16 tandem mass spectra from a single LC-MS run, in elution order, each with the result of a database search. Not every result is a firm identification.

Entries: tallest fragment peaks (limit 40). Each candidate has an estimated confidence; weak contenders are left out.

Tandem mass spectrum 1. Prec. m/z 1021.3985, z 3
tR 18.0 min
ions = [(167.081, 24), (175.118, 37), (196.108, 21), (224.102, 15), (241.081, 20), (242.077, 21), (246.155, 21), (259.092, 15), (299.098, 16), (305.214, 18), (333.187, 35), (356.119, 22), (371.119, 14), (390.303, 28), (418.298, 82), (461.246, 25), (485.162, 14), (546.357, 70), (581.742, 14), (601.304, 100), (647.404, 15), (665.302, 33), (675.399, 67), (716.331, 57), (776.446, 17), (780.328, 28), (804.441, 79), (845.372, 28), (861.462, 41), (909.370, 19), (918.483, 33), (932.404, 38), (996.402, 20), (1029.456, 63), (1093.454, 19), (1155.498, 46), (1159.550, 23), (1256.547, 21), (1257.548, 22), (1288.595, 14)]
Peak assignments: 175.118 y1, 241.081 internal-EE-H2O, 246.155 y2, 259.092 internal-EE, 305.214 intact tag, 333.187 y3, 390.303 a1, 418.298 b1, 461.246 y4, 546.357 b2, 581.742 y11-H3PO4++, 601.304 y6-CH4SO, 647.404 a3, 665.302 y6, 675.399 b3, 716.331 y7-CH4SO, 776.446 a4, 780.328 y7, 804.441 b4, 845.372 y8-CH4SO, 861.462 b5, 909.370 y8, 918.483 b6, 932.404 y9-CH4SO, 996.402 y9, 1029.456 y10-CH4SO, 1093.454 y10, 1159.550 b9-H3PO4, 1288.595 b10-H3PO4
Proposed peptide: [TMTpro]-LQEEGGGS[Phospho]DEEETGS[Phospho]PSEDGM[Oxidation]QSAR, probability 90%; else [TMTpro]-LQEEGGGS[Phospho]DEEET[Phospho]GSPSEDGM[Oxidation]QSAR, probability 5%
PTMs: a TMTpro tag on the N-terminus, phosphorylation on S8, phosphorylation on S15 and oxidation on M21
Monoisotopic mass: 3061.1705 Da
Explained intensity: 82%
Cleavages seen: 15 of 24
Order not fixed by the main ion series: G7-S15, G20-M21

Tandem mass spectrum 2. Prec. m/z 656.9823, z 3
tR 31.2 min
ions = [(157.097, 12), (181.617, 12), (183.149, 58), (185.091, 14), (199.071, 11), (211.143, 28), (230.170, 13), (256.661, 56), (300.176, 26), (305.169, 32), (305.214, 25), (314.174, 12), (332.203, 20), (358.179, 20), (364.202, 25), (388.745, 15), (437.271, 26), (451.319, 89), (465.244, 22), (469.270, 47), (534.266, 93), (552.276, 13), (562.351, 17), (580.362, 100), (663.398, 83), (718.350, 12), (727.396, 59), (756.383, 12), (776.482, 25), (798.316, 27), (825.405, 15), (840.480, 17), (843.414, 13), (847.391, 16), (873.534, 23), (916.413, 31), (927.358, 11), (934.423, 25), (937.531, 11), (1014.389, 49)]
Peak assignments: 157.097 internal-PS-CO, 183.149 internal-PL-CO, 185.091 internal-PS, 211.143 internal-PL, 305.214 intact tag, 332.203 y3-CH4SO++, 358.179 internal-PLM[Oxidation], 364.202 y3++, 437.271 y5-CH4SO++, 451.319 y1, 465.244 b1, 469.270 y5++, 534.266 b2-H3PO4, 562.351 y2-H2O, 580.362 y2, 663.398 y3-CH4SO, 718.350 b4-H3PO4, 727.396 y3, 776.482 y4-CH4SO, 798.316 b4-H2O, 840.480 y4, 847.391 b5-H3PO4, 873.534 y5-CH4SO, 927.358 b5-H2O, 934.423 b6-H3PO4, 937.531 y5, 1014.389 b6-H2O
Proposed peptide: [TMTpro]-C[Carbamidomethyl]S[Phospho]PSESPLM[Oxidation]EK[TMTpro], probability 85%; else [TMTpro]-C[Carbamidomethyl]SPS[Phospho]ESPLM[Oxidation]EK[TMTpro], probability 10%
PTMs: a TMTpro tag on the N-terminus, carbamidomethylation on C1, phosphorylation on S2, oxidation on M9 and a TMTpro tag on K11
Monoisotopic mass: 1967.9231 Da
Explained intensity: 78%
Cleavages seen: 6 of 10
Order not fixed by the main ion series: S2-S6

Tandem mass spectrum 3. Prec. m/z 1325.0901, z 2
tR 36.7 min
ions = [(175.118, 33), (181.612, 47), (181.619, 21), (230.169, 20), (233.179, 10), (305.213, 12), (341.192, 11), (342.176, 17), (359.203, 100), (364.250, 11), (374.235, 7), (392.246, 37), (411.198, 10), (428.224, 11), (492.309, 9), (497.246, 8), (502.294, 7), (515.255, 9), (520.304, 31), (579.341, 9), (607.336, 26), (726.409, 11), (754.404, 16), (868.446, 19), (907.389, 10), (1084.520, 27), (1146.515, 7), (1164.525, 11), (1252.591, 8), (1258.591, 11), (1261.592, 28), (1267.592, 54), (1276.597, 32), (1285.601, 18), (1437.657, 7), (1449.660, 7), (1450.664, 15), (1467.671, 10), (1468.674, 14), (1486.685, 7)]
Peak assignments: 175.118 y1, 305.213 intact tag, 341.192 y3-H2O, 342.176 y3-NH3, 359.203 y3, 364.250 a1, 392.246 b1, 428.224 y4-H3PO4, 492.309 a2, 502.294 b2-H2O, 515.255 y5-H3PO4, 520.304 b2, 579.341 a3, 607.336 b3, 726.409 a4, 754.404 b4, 868.446 b5, 907.389 y9-H3PO4, 1084.520 b7, 1164.525 y12-H3PO4, 1467.671 y15-H3PO4, 1468.674 y15-H3PO4 iso1
Proposed peptide: [TMTpro]-SQSFNTDTTTSGISSMSSS[Phospho]PSR, probability 98%
PTMs: a TMTpro tag on the N-terminus and phosphorylation on S19
Monoisotopic mass: 2648.1598 Da
Explained intensity: 58%
Cleavages seen: 8 of 21
Order not fixed by the main ion series: T6-D7, T8-S19, P20-S21

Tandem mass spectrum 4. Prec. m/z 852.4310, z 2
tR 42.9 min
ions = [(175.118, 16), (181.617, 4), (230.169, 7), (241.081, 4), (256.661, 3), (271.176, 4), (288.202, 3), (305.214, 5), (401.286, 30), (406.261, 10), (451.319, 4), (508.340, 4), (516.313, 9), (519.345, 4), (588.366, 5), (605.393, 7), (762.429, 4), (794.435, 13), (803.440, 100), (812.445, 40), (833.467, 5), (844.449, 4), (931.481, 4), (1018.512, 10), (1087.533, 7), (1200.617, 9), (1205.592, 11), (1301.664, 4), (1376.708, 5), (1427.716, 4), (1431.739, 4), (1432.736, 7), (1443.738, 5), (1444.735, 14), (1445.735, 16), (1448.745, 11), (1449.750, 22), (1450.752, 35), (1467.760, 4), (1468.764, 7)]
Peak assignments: 175.118 y1, 271.176 y2-NH3, 288.202 y2, 305.214 intact tag, 401.286 y3, 406.261 b1, 516.313 y4, 519.345 b2, 588.366 b3-H3PO4, 762.429 b5-H3PO4, 803.440 precursor-H3PO4++, 833.467 b6-H3PO4, 844.449 y7, 931.481 y8, 1018.512 y9, 1087.533 y10-H3PO4, 1200.617 y11-H3PO4, 1205.592 b9-H3PO4
Proposed peptide: [TMTpro]-TLS[Phospho]SSAQEDIIR, probability 98%
PTMs: a TMTpro tag on the N-terminus and phosphorylation on S3
Monoisotopic mass: 1702.8463 Da
Explained intensity: 52%
Cleavages seen: 9 of 11
Order not fixed by the main ion series: A6-E8

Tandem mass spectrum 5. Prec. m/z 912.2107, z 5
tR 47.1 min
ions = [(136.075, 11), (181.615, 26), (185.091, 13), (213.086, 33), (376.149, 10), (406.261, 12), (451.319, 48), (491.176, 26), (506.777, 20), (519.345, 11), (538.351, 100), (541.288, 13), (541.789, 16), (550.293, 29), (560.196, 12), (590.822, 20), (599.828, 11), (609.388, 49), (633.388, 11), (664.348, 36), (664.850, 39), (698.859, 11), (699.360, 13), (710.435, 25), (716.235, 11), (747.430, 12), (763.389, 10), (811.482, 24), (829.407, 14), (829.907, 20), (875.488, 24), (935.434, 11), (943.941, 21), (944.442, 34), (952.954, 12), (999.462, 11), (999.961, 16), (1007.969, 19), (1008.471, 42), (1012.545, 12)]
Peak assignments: 136.075 imm Y, 185.091 internal-PD-CO, 213.086 internal-PD, 406.261 b1, 451.319 y1, 506.777 b6++, 519.345 b2, 538.351 y2, 541.288 b7-H2O++, 541.789 b7-H2O++ iso1, 550.293 b7++, 590.822 b8-H2O++, 599.828 b8++, 609.388 y3, 633.388 b3, 664.348 b9++, 664.850 b9++ iso1, 698.859 b10-H2O++, 699.360 b10-H2O++ iso1, 710.435 y4, 747.430 b4, 811.482 y5, 829.407 b12++, 829.907 b12++ iso1, 875.488 b5, 935.434 b14-NH3++, 943.941 b14++, 944.442 b14++ iso1, 999.462 b15-NH3++, 999.961 b15-NH3++ iso1, 1007.969 b15++, 1008.471 b15++ iso1, 1012.545 b6
Proposed peptide: [TMTpro]-TINNQHSVESQDNDQPDY[Phospho]DSVASDEDTDLETTASK[TMTpro], probability 35%; else [TMTpro]-TINNQHSVESQDNDQPDYDS[Phospho]VASDEDTDLETTASK[TMTpro], probability 25%; else [TMTpro]-TINNQHSVESQDNDQPDYDSVAS[Phospho]DEDTDLETTASK[TMTpro], probability 20%; else [TMTpro]-TINNQHSVESQDNDQPDYDSVASDEDT[Phospho]DLETTASK[TMTpro], probability 15%

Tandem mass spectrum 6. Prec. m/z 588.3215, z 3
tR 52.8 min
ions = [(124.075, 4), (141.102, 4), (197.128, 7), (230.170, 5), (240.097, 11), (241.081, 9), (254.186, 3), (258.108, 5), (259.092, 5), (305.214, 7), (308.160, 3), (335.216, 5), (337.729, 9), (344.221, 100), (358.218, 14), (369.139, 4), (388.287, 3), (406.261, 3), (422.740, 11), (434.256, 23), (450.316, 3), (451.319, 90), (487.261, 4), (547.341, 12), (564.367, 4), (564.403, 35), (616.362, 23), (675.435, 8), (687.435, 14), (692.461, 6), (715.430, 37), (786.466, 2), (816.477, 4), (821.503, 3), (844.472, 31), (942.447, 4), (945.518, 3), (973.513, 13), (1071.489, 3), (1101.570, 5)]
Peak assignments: 240.097 internal-EQ-H2O, 241.081 internal-EE-H2O, 258.108 internal-EQ, 259.092 internal-EE, 305.214 intact tag, 406.261 a1, 434.256 b1, 451.319 y1, 547.341 b2, 564.403 y2, 616.362 b3-H3PO4, 675.435 y3-NH3, 692.461 y3, 715.430 b4-H3PO4, 821.503 y4, 844.472 b5-H3PO4, 942.447 b5, 973.513 b6-H3PO4, 1071.489 b6, 1101.570 b7-H3PO4
Proposed peptide: [TMTpro]-ELS[Phospho]VEEQIK[TMTpro], probability 99%
PTMs: a TMTpro tag on the N-terminus, phosphorylation on S3 and a TMTpro tag on K9
Monoisotopic mass: 1761.9411 Da
Explained intensity: 62%
Cleavages seen: 6 of 8
Order not fixed by the main ion series: S3-E5

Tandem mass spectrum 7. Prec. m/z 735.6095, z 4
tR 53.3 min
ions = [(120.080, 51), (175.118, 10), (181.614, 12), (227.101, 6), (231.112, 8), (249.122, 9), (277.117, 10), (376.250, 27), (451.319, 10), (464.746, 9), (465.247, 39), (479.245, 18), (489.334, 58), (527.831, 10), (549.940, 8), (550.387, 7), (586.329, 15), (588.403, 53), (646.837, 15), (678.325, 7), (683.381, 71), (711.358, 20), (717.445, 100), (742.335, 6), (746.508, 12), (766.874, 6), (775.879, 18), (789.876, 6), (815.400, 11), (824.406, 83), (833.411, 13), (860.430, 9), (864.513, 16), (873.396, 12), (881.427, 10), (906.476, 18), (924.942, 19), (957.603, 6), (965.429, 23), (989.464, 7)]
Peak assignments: 120.080 imm F, 175.118 y1, 227.101 internal-PE, 249.122 internal-EF-CO, 277.117 internal-EF, 376.250 b1, 489.334 b2, 586.329 y5, 588.403 b3, 646.837 y12-H3PO4++, 683.381 y6, 711.358 y13-H3PO4++, 717.445 b4, 742.335 internal-PEETRE, 775.879 y14-H3PO4++, 824.406 y15-H3PO4++, 864.513 b5, 873.396 y15++, 881.427 y16-H3PO4++, 906.476 y9-H3PO4, 924.942 y17-H3PO4++, 989.464 y18-H3PO4++
Proposed peptide: [TMTpro]-ALVEFESNPEETREPGS[Phospho]PPSVQR, probability 99%
PTMs: a TMTpro tag on the N-terminus and phosphorylation on S17
Monoisotopic mass: 2938.4034 Da
Explained intensity: 75%
Cleavages seen: 9 of 22
Order not fixed by the main ion series: E6-N8, P9-S17, P19-Q22

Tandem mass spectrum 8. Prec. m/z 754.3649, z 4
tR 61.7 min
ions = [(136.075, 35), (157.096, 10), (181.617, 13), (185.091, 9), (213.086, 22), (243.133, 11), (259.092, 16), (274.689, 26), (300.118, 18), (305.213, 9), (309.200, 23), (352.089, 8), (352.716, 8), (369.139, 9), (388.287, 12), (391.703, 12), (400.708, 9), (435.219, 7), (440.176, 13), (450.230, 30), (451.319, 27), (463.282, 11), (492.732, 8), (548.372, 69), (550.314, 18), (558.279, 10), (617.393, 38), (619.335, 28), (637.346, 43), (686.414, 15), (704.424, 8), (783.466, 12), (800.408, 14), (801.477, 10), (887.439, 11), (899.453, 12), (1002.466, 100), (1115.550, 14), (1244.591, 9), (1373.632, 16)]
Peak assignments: 136.075 imm Y, 157.096 internal-PS-CO, 185.091 internal-PS, 213.086 internal-PD, 243.133 internal-IE, 259.092 internal-EE, 274.689 y2++, 300.118 internal-PDS, 305.213 intact tag, 309.200 y3-H3PO4++, 352.089 internal-PSS[Phospho], 352.716 y4-H3PO4++, 450.230 y5++, 451.319 y1, 463.282 b2, 548.372 y2, 550.314 b3, 617.393 y3-H3PO4, 619.335 b4-H2O, 637.346 b4, 704.424 y4-H3PO4, 800.408 b5, 801.477 y5-H3PO4, 887.439 b6, 899.453 y5, 1002.466 b7, 1115.550 b8, 1244.591 b9, 1373.632 b10
Proposed peptide: [TMTpro]-SASSYSDIEEIATPDSSAPSS[Phospho]PK[TMTpro], probability 99%
PTMs: a TMTpro tag on the N-terminus, phosphorylation on S21 and a TMTpro tag on K23
Monoisotopic mass: 3013.4302 Da
Explained intensity: 84%
Cleavages seen: 12 of 22
Order not fixed by the main ion series: S1-A2, I11-A18, P19-S21

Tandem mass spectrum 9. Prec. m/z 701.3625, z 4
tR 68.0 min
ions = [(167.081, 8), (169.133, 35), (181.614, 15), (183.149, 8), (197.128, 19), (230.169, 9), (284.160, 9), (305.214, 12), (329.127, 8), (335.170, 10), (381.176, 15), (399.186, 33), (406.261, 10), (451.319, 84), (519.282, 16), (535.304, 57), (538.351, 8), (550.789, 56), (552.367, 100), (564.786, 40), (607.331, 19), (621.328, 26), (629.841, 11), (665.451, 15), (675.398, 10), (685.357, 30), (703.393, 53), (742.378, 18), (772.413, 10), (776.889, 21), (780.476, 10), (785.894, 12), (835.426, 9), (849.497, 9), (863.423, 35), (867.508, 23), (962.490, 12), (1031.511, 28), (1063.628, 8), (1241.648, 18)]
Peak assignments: 169.133 internal-PV-CO, 197.128 internal-PV, 284.160 internal-PVS, 305.214 intact tag, 329.127 internal-PAC[Carbamidomethyl], 399.186 internal-PVSD, 406.261 b1, 451.319 y1, 535.304 b2, 552.367 y2, 665.451 y3, 675.398 a4, 703.393 b4, 780.476 y4, 835.426 a5, 849.497 y5-H2O, 863.423 b5, 867.508 y5, 962.490 b6, 1031.511 b7-H3PO4, 1063.628 y7, 1241.648 b9-H3PO4
Proposed peptide: [TMTpro]-TEPAC[Carbamidomethyl]VS[Phospho]PIQNSAPVSDLTK[TMTpro], probability 99%
PTMs: a TMTpro tag on the N-terminus, carbamidomethylation on C5, phosphorylation on S7 and a TMTpro tag on K20
Monoisotopic mass: 2801.4168 Da
Explained intensity: 64%
Cleavages seen: 11 of 19
Order not fixed by the main ion series: P3-A4, S7-A13, P14-V15

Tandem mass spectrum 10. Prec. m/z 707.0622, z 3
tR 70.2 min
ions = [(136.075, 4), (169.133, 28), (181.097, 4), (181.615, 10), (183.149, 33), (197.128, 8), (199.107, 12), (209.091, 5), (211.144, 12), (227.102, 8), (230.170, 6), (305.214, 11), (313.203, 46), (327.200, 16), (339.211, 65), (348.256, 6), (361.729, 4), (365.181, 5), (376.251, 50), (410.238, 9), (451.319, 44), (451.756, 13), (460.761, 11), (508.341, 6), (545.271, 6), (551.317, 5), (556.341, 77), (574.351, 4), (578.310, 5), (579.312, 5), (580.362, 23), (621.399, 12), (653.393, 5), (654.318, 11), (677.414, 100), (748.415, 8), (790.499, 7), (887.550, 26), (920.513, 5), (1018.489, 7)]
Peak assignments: 169.133 internal-PV-CO, 181.097 internal-TP-H2O, 183.149 internal-PL-CO, 197.128 internal-PV, 199.107 internal-TP, 209.091 internal-PE-H2O, 211.144 internal-PL, 227.102 internal-PE, 305.214 intact tag, 339.211 y3++, 348.256 a1, 376.251 b1, 451.319 y1, 556.341 b3-H3PO4, 579.312 internal-PPSTPV, 580.362 y2, 653.393 b4-H3PO4, 654.318 b3, 677.414 y3, 790.499 y4, 887.550 y5, 1018.489 b7-H2O
Proposed peptide: [TMTpro]-APT[Phospho]PPSTPVPLPEK[TMTpro], probability 95%
PTMs: a TMTpro tag on the N-terminus, phosphorylation on T3 and a TMTpro tag on K14
Monoisotopic mass: 2118.1623 Da
Explained intensity: 76%
Cleavages seen: 7 of 13
Order not fixed by the main ion series: P2-T3, P4-V9

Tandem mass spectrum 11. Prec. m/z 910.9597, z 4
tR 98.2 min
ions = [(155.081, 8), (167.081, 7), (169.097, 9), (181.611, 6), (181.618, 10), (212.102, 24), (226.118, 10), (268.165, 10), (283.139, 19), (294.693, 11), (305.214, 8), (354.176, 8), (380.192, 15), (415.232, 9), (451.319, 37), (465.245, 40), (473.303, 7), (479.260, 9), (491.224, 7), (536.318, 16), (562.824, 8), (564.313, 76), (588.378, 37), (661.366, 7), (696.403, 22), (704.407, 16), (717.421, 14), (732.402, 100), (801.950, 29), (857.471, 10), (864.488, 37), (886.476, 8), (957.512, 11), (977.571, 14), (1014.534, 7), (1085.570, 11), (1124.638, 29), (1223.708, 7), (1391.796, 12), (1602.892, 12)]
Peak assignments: 155.081 internal-PG, 169.097 internal-PA, 212.102 internal-PN, 226.118 internal-QP, 268.165 internal-VPA, 283.139 internal-NPA, 294.693 y2++, 305.214 intact tag, 354.176 internal-PGAGA, 380.192 internal-PNPA, 415.232 internal-PAVF, 451.319 y1, 465.245 b1, 479.260 internal-PNPAV, 536.318 a2, 562.824 y6++, 564.313 b2, 588.378 y2, 661.366 b3, 696.403 y9++, 704.407 a4, 717.421 y3, 732.402 b4, 801.950 y11++, 857.471 y12-NH3++, 864.488 y4, 886.476 b6, 957.512 b7, 977.571 y5, 1014.534 b8, 1085.570 b9, 1124.638 y6, 1223.708 y7, 1391.796 y9, 1602.892 y11
Proposed peptide: [TMTpro]-C[Carbamidomethyl]VPAPGAGASGGTS[Phospho]PSATQPNPAVFIFEHK[TMTpro], probability 55%; else [TMTpro]-C[Carbamidomethyl]VPAPGAGAS[Phospho]GGTSPSATQPNPAVFIFEHK[TMTpro], probability 15%; else [TMTpro]-C[Carbamidomethyl]VPAPGAGASGGTSPS[Phospho]ATQPNPAVFIFEHK[TMTpro], probability 15%; else [TMTpro]-C[Carbamidomethyl]VPAPGAGASGGT[Phospho]SPSATQPNPAVFIFEHK[TMTpro], probability 5%

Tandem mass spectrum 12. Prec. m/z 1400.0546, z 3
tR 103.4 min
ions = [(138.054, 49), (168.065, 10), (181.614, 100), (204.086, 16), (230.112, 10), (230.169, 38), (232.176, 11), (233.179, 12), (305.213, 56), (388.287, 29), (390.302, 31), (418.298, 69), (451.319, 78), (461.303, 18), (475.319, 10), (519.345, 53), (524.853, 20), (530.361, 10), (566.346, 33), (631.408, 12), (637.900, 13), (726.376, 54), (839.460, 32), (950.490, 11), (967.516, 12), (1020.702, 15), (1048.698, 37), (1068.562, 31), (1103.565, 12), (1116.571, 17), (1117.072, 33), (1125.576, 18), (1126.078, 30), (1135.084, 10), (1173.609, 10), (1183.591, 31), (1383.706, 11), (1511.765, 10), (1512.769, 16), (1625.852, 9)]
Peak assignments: 230.112 internal-TQ, 305.213 intact tag, 390.302 a1, 418.298 b1, 451.319 y1, 519.345 b2, 524.853 b4++, 530.361 internal-PK[TMTpro], 566.346 y2, 631.408 internal-TPK[TMTpro], 637.900 b6++, 726.376 y3, 839.460 y4, 950.490 y5-NH3, 967.516 y5, 1020.702 a4, 1048.698 b4, 1068.562 y6, 1117.072 y18-H2O++, 1125.576 b15-H3PO4++, 1126.078 y18++, 1183.591 y7, 1383.706 y9, 1511.765 y11, 1512.769 y11 iso1
Proposed peptide: [TMTpro]-LTPK[TMTpro]PETS[Phospho]FEENDGNIILGATVDTQLC[Carbamidomethyl]DK[TMTpro], probability 65%; else [TMTpro]-LTPK[TMTpro]PET[Phospho]SFEENDGNIILGATVDTQLC[Carbamidomethyl]DK[TMTpro], probability 35%

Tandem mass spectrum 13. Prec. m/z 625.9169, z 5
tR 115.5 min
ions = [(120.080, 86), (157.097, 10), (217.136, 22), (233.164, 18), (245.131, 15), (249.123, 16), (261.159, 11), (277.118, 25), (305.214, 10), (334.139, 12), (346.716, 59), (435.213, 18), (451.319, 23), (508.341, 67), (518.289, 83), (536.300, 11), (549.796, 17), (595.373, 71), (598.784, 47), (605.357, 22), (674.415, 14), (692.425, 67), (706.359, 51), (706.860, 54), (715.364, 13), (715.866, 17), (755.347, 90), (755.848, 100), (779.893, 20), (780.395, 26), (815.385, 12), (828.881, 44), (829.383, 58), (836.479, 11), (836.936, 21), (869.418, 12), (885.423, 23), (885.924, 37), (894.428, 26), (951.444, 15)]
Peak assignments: 120.080 imm F, 217.136 internal-LM-CO, 233.164 internal-FL-CO, 245.131 internal-LM, 249.123 internal-FE-CO, 261.159 internal-FL, 277.118 internal-FE, 305.214 intact tag, 334.139 internal-FEG, 346.716 y4++, 435.213 b5++, 451.319 y1, 508.341 y2, 518.289 b3-H3PO4, 549.796 b8-H3PO4++, 595.373 y3, 598.784 b8++, 674.415 y4-H2O, 692.425 y4, 706.359 b11-H3PO4++, 706.860 b11-H3PO4++ iso1, 755.347 b11++, 755.848 b11++ iso1, 779.893 b12-H3PO4++, 780.395 b12-H3PO4++ iso1, 828.881 b12++, 829.383 b12++ iso1, 836.479 y6, 869.418 b5, 885.423 b13++, 885.924 b13++ iso1
Proposed peptide: [TMTpro]-SGS[Phospho]PRPTEPTDFLMLFEGSPSGK[TMTpro], probability 95%
PTMs: a TMTpro tag on the N-terminus, phosphorylation on S3 and a TMTpro tag on K23
Monoisotopic mass: 3124.5437 Da
Explained intensity: 89%
Cleavages seen: 10 of 22
Order not fixed by the main ion series: S1-R5, P6-E8, P9-D11, M14-E17, G18-S19

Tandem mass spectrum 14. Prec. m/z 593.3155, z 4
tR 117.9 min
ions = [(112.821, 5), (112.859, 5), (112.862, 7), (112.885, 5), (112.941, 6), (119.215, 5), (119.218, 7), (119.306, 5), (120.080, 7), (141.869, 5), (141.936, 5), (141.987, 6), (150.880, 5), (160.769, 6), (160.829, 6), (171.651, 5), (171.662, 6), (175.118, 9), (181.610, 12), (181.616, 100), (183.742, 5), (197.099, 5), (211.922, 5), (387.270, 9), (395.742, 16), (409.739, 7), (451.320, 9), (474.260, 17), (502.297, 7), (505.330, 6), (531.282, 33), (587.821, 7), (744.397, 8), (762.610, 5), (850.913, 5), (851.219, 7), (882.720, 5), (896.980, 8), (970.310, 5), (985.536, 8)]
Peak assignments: 120.080 imm F, 175.118 y1, 387.270 y3, 502.297 y4, 505.330 b2, 744.397 y6, 850.913 y14-H2O++, 985.536 y8
Proposed peptide: [TMTpro]-LSFS[Phospho]PENILIQNQDIVR, probability 90%
PTMs: a TMTpro tag on the N-terminus and phosphorylation on S4
Monoisotopic mass: 2369.2317 Da
Explained intensity: 15%
Cleavages seen: 6 of 16
Order not fixed by the main ion series: L1-S2, F3-L9, I10-Q11, N12-Q13, I15-V16

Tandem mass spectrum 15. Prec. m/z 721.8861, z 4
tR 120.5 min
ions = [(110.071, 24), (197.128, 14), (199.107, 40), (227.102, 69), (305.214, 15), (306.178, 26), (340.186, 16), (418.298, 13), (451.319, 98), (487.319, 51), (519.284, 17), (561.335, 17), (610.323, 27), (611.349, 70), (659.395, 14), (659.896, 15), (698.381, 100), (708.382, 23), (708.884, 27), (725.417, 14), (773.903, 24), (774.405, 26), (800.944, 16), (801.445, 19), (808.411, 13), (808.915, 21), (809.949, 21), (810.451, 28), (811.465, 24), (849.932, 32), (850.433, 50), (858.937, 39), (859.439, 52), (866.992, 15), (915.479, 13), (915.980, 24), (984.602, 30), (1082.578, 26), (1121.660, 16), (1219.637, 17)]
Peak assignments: 110.071 imm H, 197.128 internal-PV, 199.107 internal-PT, 227.102 internal-PE, 305.214 intact tag, 306.178 y2++, 340.186 internal-LPE, 418.298 b1, 451.319 y1, 487.319 b2-H3PO4, 519.284 y6++, 561.335 b8-H3PO4++, 610.323 b8++, 611.349 y2, 659.395 b10-H3PO4++, 659.896 b10-H3PO4++ iso1, 698.381 y3, 708.382 b10++, 708.884 b10++ iso1, 773.903 b11++, 774.405 b11++ iso1, 808.411 b12-H2O++, 808.915 b12-H2O++ iso1, 811.465 y4, 858.937 b13-H2O++, 859.439 b13-H2O++ iso1, 915.479 b14-H2O++, 915.980 b14-H2O++ iso1, 984.602 b7-H3PO4, 1082.578 b7, 1121.660 b8-H3PO4, 1219.637 b8
Proposed peptide: [TMTpro]-LS[Phospho]PTSLVHPVMSTLPELSC[Carbamidomethyl]K[TMTpro], probability 95%
PTMs: a TMTpro tag on the N-terminus, phosphorylation on S2, carbamidomethylation on C19 and a TMTpro tag on K20
Monoisotopic mass: 2883.5136 Da
Explained intensity: 84%
Cleavages seen: 10 of 19
Order not fixed by the main ion series: S2-V7, P9-V10, S12-L14, P15-E16

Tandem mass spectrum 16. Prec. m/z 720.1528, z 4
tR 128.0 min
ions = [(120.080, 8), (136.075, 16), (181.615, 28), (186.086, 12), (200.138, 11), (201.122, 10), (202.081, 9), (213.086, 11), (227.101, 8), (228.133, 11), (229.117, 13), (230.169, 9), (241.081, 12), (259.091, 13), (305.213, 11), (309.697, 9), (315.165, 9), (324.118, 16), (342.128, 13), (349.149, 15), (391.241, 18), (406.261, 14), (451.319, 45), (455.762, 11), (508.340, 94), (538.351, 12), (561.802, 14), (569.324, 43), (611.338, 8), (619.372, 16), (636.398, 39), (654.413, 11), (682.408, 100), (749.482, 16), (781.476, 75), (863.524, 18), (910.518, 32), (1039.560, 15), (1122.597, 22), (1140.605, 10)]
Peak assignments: 136.075 imm Y, 186.086 internal-GQ, 200.138 internal-NI-CO, 201.122 internal-TV, 202.081 internal-SN, 228.133 internal-NI, 229.117 internal-VE, 241.081 internal-EE-H2O, 259.091 internal-EE, 305.213 intact tag, 315.165 internal-LSN, 349.149 internal-GQY, 406.261 b1, 451.319 y1, 508.340 y2, 569.324 b2, 619.372 y3-NH3, 636.398 y3, 654.413 a3, 682.408 b3, 749.482 y4, 781.476 b4, 863.524 y5, 910.518 b5, 1039.560 b6, 1122.597 b7-H2O, 1140.605 b7
Proposed peptide: [TMTpro]-TYIVEETVGQYLSNINLQGK[TMTpro], probability 99%
PTMs: a TMTpro tag on the N-terminus and a TMTpro tag on K20
Monoisotopic mass: 2876.5781 Da
Explained intensity: 81%
Cleavages seen: 12 of 19
Order not fixed by the main ion series: V8-I15

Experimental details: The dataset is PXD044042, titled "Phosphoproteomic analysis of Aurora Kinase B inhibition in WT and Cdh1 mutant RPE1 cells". Taxon: Homo sapiens. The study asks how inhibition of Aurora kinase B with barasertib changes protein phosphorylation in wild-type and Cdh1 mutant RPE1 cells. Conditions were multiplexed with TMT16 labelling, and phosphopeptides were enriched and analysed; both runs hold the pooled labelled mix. Conditions of this sample: strain: RPE1; material: cells; tmt mix: wild type and Cdh1 mutant, barasertib and untreated. Protease: trypsin. Note that the data were acquired on Orbitrap Eclipse with HCD fragmentation.